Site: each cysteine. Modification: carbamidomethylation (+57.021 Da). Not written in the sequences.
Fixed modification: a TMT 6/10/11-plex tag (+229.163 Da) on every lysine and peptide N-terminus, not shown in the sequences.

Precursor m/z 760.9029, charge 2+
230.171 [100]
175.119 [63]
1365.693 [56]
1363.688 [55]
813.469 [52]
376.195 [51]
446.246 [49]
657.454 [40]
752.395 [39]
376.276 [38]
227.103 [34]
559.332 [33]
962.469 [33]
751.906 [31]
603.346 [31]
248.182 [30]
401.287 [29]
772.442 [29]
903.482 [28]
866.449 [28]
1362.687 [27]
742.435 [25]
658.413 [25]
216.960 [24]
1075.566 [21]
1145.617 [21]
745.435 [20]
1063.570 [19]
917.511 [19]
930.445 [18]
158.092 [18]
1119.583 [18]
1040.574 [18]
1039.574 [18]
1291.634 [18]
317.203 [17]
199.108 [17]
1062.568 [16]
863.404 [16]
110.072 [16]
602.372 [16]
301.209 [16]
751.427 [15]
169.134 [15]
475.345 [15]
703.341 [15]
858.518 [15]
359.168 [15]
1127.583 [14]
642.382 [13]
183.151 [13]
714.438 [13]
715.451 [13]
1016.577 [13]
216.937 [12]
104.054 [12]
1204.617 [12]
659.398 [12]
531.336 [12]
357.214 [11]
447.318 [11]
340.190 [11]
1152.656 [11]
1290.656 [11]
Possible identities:
#1 SEIVNMLEGSGR - 0.99
Modified residues: only the fixed ones; Precursor error: +3.0 ppm; Share of listed intensity explained: 40%; Bond coverage: 9 of 11; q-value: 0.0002; Protein's organism: Rattus norvegicus; Observed mass: 1519.791 Da; Residues whose order the peaks leave open: G9-G11
Ion assignments: 230.171 is tag ion, 175.119 is y1, 376.195 is y4, 446.246 is b2, 752.395 is prec-NH3 2+, 559.332 is b3, 962.469 is y9, 751.906 is prec-H2O 2+, 772.442 is b5, 903.482 is b6, 1075.566 is y10, 1145.617 is b8, 158.092 is y1-NH3, 317.203 is b1, 863.404 is y8, 359.168 is y4-NH3, 1127.583 is b8-H2O, 1016.577 is b7, 104.054 is imm(M), 1204.617 is y11, 531.336 is a3
Probable co-eluting peptide: ATISLSDSDLLR, charge 2, m/z 760.43; its peaks: 401.287 is y3, 602.372 is b4, 603.346 is y5, 917.511 is b7, 1119.583 is b9

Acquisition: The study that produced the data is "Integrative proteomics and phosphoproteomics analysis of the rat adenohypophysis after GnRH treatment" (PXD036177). The sample analysed here came from Rattus norvegicus. Protein digestion was performed with trypsin. Acquisition: HCD on Q Exactive HF.